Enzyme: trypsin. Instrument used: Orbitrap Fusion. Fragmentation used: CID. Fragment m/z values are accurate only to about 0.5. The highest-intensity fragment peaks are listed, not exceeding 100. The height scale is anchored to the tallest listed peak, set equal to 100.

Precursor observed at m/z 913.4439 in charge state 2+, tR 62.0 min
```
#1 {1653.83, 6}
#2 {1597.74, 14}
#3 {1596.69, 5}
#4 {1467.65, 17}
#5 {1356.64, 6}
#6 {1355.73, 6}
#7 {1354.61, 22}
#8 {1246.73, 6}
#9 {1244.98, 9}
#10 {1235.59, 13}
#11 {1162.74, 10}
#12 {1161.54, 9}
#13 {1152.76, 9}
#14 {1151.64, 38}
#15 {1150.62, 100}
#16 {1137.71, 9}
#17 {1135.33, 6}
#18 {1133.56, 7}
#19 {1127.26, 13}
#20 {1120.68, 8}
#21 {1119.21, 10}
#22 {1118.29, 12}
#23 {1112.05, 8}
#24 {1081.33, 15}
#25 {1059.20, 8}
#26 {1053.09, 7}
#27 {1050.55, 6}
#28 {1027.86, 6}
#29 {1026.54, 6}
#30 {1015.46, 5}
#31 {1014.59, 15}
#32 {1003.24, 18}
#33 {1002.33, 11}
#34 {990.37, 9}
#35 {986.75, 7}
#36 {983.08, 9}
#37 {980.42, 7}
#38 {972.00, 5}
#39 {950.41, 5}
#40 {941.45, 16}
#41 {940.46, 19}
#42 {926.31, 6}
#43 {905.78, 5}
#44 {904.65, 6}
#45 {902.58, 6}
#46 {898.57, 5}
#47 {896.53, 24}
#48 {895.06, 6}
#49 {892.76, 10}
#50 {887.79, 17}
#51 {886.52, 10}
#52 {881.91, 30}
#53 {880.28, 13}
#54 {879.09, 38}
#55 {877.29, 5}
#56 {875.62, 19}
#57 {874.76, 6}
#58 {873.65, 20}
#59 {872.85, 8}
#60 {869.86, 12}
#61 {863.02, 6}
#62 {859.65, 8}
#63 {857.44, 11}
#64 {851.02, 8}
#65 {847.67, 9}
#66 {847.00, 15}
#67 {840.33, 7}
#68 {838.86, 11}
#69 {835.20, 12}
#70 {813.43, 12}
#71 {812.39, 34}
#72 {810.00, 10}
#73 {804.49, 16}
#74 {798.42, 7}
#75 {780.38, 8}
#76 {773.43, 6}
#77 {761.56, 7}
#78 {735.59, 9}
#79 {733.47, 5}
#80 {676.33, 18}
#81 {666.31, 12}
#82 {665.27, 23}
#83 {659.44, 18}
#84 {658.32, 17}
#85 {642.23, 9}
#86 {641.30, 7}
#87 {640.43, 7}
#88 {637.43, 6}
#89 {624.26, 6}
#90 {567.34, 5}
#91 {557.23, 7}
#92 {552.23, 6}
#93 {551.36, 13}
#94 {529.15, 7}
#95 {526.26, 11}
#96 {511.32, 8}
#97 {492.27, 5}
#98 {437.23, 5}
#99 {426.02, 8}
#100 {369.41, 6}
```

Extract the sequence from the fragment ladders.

The precursor ion (m/z 913.4439, charge 2+) has a neutral mass of 1824.873 Da.

y ions: C-terminus first, starting mass water plus a proton (19.018):
y? 437.23: +418.21 = a gap of unknown composition
y? 551.36: +114.13 = N
y? 665.27: +113.91 = N
y? 812.39: +147.12 = F
y? 940.46: +128.07 = K/Q
y? 1150.62: +210.16 = tentatively L/I + P, order unknown
y? 1354.61: +203.99 = tentatively F + G, or G + M(+15.99), order unknown
y? 1467.65: +113.04 = L/I
y? 1596.69: +129.04 = E
MH+ minus the last y ion: 229.19 = tentatively D + N, or K/Q + T, order unknown

b ions in order from the N-terminus, measured from a proton (1.007):
b? 529.15: +528.14 = a gap of unknown composition
b? 676.33: +147.18 = perhaps F, or M(+15.99)
b? 773.43: +97.10 = P
b? 886.52: +113.09 = L/I
b? 1014.59: +128.07 = K/Q
b? 1161.54: +146.95 = F

Between the cleavages of b 529.15 and y 1354.61, by the precursor mass: 56.87 = G

Result: (229.19 Da)ELG(147.18 Da)PL(K/Q)FNN(418.21 Da), incomplete where a mass is shown. Each L may be isoleucine.

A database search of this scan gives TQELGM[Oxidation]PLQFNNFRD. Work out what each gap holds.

229.19 Da is TQ, whose residues add up to 229.106.
147.18 Da is M[Oxidation], whose residues add up to 147.035.
418.21 Da is FRD, whose residues add up to 418.196.
Whole peptide: calculated 1824.846 Da, measured 1824.873.

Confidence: 99%
What each peak is: 437.23 y3, 511.32 b5-H2O, 529.15 b5, 551.36 y4, 552.23 y4 13C, 658.32 b6-H2O, 659.44 b6-NH3, 665.27 y5, 666.31 y5 13C, 676.33 b6, 773.43 b7, 812.39 y6, 813.43 y6 13C, 847.00 b14^2, 863.02 y14^2, 886.52 b8, 904.65 precursor-H2O^2, 940.46 y7, 1014.59 b9, 1015.46 b9 13C, 1150.62 y9, 1151.64 y9 13C, 1161.54 b10, 1354.61 y11, 1355.73 y11 13C, 1467.65 y12, 1596.69 y13